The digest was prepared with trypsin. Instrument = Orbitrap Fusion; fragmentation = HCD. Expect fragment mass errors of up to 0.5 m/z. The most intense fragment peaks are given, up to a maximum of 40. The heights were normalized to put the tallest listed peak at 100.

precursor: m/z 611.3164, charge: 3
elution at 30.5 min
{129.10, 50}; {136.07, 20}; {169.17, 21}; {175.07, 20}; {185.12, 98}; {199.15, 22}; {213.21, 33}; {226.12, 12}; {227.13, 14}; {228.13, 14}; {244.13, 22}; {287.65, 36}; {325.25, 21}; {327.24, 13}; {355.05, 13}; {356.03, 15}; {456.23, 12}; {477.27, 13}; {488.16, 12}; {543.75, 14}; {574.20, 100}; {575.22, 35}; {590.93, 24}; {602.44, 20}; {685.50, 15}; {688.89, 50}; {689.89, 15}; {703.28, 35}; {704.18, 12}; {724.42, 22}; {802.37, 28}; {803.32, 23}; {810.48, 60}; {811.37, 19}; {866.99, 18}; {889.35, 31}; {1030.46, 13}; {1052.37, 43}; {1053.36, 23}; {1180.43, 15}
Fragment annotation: y1 = 175.07, y4 = 477.27, y5 = 574.20, y5(2+) = 287.65, y6 = 703.28, y7 = 802.37, y8 = 889.35, y9 = 1052.37, y10 = 1180.43, y10(2+) = 590.93, y12(2+) = 688.89, y14(2+) = 810.48, y15(2+) = 866.99, b2 = 213.21, b3 = 327.24, b4 = 456.23, b9 = 1030.46, a2 = 185.12, immonium Y = 136.07, y5+i = 575.22, y6+i = 704.18, y9+i = 1053.36
Putative peptide: VINEPVKYSVEPNGMR, probability 99%
Mods: none
Calculated monoisotopic mass: 1830.9298 Da
Matched intensity: 68%
Bonds covered: 12 of 15
Order taken from the database: P5-V6, N13-M15